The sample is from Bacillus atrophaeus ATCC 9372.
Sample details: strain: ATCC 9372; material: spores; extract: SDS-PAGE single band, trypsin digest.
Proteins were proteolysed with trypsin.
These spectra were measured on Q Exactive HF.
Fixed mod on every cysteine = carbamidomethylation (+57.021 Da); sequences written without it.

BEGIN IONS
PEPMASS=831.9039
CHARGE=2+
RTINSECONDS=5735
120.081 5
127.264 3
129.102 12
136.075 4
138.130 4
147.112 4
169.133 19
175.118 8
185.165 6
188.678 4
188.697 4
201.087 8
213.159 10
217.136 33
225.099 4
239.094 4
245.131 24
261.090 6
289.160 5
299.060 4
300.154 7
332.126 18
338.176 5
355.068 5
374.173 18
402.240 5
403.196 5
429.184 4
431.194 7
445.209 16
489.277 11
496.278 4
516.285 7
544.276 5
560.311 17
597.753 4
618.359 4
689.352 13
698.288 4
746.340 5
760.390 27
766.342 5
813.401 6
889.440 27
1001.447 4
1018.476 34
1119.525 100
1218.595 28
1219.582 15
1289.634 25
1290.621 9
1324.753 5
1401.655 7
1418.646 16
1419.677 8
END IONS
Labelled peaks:
* 175.12 = y1
* 201.09 = internal EA
* 217.14 = a2
* 245.13 = b2
* 261.09 = internal ME
* 289.16 = y2
* 300.15 = internal EAV
* 332.13 = internal MEA
* 374.17 = b3
* 402.24 = y3
* 431.19 = internal MEAV
* 445.21 = b4
* 489.28 = y4
* 516.29 = a5
* 544.28 = b5
* 560.31 = y5
* 689.35 = y6
* 760.39 = y7
* 766.34 = y14-H2O++
* 889.44 = y8
* 1001.45 = y9-NH3
* 1018.48 = y9
* 1119.53 = y10
* 1218.60 = y11
* 1289.63 = y12
* 1401.66 = y13-NH3
Top candidate: LMEAVTEEAEASLNR 0.99
Molecular formula: C68H115N19O27S | Calculated monoisotopic mass: 1661.7931 Da | Matched intensity: 72% | Bond coverage: 13 of 14 | Protein: Dihydroxyacetone/glyceraldehyde kinase (BATR1942_05715, A0ABM5LWF2) | Organism: Bacillus atrophaeus